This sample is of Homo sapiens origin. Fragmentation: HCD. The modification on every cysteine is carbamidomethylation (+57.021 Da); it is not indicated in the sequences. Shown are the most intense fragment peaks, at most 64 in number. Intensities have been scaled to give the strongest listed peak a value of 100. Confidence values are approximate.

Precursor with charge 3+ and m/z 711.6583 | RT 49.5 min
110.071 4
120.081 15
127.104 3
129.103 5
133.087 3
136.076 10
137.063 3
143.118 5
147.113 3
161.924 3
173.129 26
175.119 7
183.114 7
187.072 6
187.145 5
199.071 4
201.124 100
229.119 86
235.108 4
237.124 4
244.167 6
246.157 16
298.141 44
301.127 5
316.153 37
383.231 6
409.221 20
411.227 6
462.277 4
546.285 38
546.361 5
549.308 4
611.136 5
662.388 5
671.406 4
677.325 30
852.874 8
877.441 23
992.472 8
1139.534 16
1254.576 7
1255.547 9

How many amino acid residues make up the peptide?
Residues: 18.

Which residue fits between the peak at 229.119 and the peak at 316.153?
Gap 87.034: serine (S), residue mass 87.032.

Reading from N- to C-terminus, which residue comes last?
Arginine, i.e. R.

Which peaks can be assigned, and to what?
175.119 (y1 +R); 246.157 (y2 +A); 409.221 (y3 +Y); 546.285 (y4 +H); 677.325 (y5 +M); 877.441 (y7 +SI); 992.472 (y8 +D); 1139.534 (y9 +F); 1254.576 (y10 +D); 852.874 (y14^2); 229.119 (b2 +(ac)-VS); 316.153 (b3 +S); 298.141 (b3-18); 411.227 (b4-18); 201.124 (a2); 187.072 (internal-GE); 235.108 (internal-YA); 110.071 (immonium H); 120.081 (immonium F); 136.076 (immonium Y)

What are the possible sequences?
- (ac)-VSSLGETYDFDSIMHYAR: near certain, 99%

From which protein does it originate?
Tolloid-like protein 2 (TLL2, Q9Y6L7), residues 286 to 303.